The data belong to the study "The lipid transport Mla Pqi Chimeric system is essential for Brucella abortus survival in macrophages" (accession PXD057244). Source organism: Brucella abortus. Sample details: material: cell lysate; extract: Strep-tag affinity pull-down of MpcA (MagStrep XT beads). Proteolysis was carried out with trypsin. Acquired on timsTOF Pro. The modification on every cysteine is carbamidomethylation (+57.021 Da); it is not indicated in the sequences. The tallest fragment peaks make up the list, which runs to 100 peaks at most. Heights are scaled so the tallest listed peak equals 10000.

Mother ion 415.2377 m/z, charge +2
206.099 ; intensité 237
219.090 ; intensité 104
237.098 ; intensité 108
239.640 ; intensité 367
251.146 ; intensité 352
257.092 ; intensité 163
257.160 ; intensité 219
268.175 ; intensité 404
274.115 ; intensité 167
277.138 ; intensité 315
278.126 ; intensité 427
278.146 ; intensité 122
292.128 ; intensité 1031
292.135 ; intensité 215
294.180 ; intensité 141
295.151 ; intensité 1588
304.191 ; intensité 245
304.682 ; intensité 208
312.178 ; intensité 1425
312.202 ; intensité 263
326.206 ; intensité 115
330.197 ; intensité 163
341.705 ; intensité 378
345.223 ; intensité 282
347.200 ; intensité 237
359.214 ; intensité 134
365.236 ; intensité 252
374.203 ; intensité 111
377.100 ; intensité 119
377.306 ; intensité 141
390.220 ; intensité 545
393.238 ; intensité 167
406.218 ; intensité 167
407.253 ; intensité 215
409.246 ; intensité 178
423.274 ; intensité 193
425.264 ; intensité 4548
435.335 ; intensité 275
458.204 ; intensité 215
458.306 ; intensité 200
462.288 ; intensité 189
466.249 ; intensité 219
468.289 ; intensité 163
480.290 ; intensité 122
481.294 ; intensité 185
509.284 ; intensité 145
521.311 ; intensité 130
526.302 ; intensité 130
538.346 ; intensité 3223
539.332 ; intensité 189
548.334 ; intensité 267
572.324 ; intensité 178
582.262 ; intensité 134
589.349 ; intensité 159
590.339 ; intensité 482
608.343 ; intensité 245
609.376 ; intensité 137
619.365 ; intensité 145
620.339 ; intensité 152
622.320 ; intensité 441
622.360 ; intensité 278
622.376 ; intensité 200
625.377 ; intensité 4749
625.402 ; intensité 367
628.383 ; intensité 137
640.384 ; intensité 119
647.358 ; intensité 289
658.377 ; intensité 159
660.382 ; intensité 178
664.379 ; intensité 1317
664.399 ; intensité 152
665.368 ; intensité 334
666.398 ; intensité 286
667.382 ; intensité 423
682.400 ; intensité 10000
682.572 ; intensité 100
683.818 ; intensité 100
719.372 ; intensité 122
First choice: FGSLLHR
Confidence: almost certain
Modified residues: none
Chemical formula: C38H60N12O9
Precursor error: +0.3 ppm
Bond coverage: 5 of 6
Measured neutral mass: 828.461 Da
Assigned peaks: 312.178 (y2); 425.264 (y3); 538.346 (y4); 625.377 (y5); 682.400 (y6); 341.705 (y6^2+); 292.128 (b3); 295.151 (y2-NH3); 407.253 (y3-H2O); 304.191 (y5-H2O^2+); 304.682 (y5-NH3^2+); 665.368 (y6-NH3); 274.115 (b3-H2O)